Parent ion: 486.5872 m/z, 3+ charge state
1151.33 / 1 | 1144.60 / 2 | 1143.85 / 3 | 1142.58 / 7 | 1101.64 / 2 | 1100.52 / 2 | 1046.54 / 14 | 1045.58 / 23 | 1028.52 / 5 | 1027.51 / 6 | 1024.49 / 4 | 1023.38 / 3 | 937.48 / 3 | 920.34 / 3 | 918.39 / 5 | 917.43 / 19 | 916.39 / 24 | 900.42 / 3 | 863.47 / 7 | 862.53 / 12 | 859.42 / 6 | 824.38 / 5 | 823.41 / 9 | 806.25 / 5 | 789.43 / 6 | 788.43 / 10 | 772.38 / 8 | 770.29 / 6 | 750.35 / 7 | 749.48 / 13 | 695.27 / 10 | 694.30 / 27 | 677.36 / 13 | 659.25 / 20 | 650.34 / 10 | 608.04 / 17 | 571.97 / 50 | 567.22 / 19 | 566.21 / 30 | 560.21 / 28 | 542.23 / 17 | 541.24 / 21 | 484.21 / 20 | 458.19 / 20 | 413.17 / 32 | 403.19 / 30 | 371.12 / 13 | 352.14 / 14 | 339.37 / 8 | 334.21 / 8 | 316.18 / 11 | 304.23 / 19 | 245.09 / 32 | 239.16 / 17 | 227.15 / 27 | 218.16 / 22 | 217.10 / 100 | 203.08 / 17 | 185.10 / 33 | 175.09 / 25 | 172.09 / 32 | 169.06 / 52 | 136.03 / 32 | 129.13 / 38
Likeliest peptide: MLAPEGSLVFHEK (high, 99%)
Formula: C66H104N16O19S
Share of listed intensity explained: 37%
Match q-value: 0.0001
Neutral mass: 1456.740 Da
Residues whose order the peaks leave open: M1-L2, P4-E5, F10-K13
Fragment ions: y(4) = 560.21; y(5) = 659.25; y(6) = 772.38; y(7) = 859.42; y(8) = 916.39; y(10) = 1142.58; y(10) 2+ = 571.97; b(2) = 245.09; b(3) = 316.18; y(1)-H2O = 129.13; b(2)-H2O = 227.15; a(2) = 217.10; y(3) or b(4) = 413.17; y(9) or b(10) = 1045.58

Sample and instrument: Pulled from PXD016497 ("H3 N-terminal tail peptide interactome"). The origin of the sample is Xenopus laevis. Protein digestion was performed with trypsin. Instrument: Orbitrap Fusion, HCD. Fragments were measured at unit resolution, so match them within 0.5 m/z.